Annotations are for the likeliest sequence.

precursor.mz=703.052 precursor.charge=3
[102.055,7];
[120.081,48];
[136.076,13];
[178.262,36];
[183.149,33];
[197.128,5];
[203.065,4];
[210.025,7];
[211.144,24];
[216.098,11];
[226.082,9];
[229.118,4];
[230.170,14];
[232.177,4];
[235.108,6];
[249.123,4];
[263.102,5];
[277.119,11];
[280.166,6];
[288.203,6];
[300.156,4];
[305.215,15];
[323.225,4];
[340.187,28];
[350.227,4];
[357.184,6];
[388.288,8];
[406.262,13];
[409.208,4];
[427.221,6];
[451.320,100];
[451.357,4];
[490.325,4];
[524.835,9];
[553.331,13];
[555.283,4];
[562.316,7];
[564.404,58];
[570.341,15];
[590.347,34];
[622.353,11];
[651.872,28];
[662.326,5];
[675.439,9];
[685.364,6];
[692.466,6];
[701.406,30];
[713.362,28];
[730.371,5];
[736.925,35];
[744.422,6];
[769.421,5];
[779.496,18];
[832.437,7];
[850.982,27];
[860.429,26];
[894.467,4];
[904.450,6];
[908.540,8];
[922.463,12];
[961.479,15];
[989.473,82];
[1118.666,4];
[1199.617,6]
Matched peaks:
102.055 immonium E
120.081 immonium F
183.149 int. PL-CO
211.144 int. PL
216.098 int. SQ
249.123 int. FE-CO
277.119 int. FE
305.215 cleaved tag
340.187 int. EPL
406.262 b(1)+
427.221 int. PLES
451.320 y(1)+
553.331 b(2)+
564.404 y(2)+
675.439 y(3)-NH3+
685.364 a(3)+
692.466 y(3)+
713.362 b(3)+
779.496 y(4)+
832.437 a(4)+
860.429 b(4)+
908.540 y(5)+
961.479 a(5)+
989.473 b(5)+
1118.666 y(7)+
1199.617 b(7)+
Rank 1: [TMTpro]-TFC[Carbamidomethyl]FEPLESQIK[TMTpro], probability 99%
Modifications: a TMTpro tag on the N-terminus, carbamidomethylation on C3 and a TMTpro tag on K12 | Chemical formula: C84[13C]14H153N17[15N]4O27S | Cleavages seen: 10 of 11 | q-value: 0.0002 | Organism: Mus musculus | Precursor neutral mass: 2106.134 Da | Order not fixed by the main ion series: P6-L7

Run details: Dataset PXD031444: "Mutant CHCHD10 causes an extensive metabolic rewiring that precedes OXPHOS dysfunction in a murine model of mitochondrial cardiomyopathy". Material from Mus musculus was analysed. The sample: material: heart. Digest: trypsin. Data were collected with HCD fragmentation on Orbitrap Fusion Lumos.